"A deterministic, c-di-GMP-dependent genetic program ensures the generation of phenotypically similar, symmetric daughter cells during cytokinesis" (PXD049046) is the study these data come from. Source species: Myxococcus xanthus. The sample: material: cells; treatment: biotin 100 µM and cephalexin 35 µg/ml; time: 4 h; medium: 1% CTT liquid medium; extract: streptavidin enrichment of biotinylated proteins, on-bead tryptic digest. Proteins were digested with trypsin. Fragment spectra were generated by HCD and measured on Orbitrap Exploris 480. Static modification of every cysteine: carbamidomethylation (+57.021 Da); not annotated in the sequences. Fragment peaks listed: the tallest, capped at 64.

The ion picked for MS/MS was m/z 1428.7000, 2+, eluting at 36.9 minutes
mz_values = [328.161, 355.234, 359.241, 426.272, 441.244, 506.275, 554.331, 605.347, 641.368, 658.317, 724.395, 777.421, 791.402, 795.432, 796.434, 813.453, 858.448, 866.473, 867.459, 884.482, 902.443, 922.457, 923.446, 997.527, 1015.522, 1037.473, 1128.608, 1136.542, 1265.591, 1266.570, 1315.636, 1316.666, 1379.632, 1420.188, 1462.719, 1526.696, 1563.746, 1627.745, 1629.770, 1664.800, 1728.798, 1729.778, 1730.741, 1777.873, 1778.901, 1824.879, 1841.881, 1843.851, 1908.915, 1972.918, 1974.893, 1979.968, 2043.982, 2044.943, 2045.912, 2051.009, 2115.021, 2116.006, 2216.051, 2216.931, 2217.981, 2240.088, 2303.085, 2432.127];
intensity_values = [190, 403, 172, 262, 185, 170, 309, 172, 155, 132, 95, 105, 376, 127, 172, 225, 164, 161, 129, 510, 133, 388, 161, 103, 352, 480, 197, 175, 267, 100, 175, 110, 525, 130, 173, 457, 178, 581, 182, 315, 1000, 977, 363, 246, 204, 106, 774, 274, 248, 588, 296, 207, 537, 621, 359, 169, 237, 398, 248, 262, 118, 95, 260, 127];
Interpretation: LIQAQSTAAMLTTFNEVDMGEVM[Oxidation]ALR (99%)
Mods: oxidation on M23 | Formula: C121H202N32O41S3 | Calculated mass: 2855.3867 Da | Matched intensity: 71% | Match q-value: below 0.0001 | Neutral mass: 2855.385 Da
Ions assigned: 328.161 internal QAQ, 355.234 b3, 359.241 y3, 426.272 b4, 441.244 internal IQAQ, 506.275 y4, 554.331 b5, 605.347 y5, 641.368 b6, 724.395 b7-H2O, 791.402 y7, 795.432 b8-H2O, 796.434 b8-NH3, 813.453 b8, 858.448 y8-CH4SO, 866.473 b9-H2O, 867.459 b9-NH3, 884.482 b9, 922.457 y8, 997.527 b10-H2O, 1015.522 b10, 1037.473 y9, 1128.608 b11, 1136.542 y10, 1265.591 y11, 1315.636 y24++, 1379.632 y12, 1420.188 parent-NH3++, 1526.696 y13, 1563.746 y14-CH4SO, 1627.745 y14, 1664.800 y15-CH4SO, 1728.798 y15, 1777.873 y16-CH4SO, 1824.879 y16-NH3, 1841.881 y16, 1908.915 y17-CH4SO, 1972.918 y17, 1979.968 y18-CH4SO, 2043.982 y18, 2051.009 y19-CH4SO, 2115.021 y19, 2216.051 y20, 2303.085 y21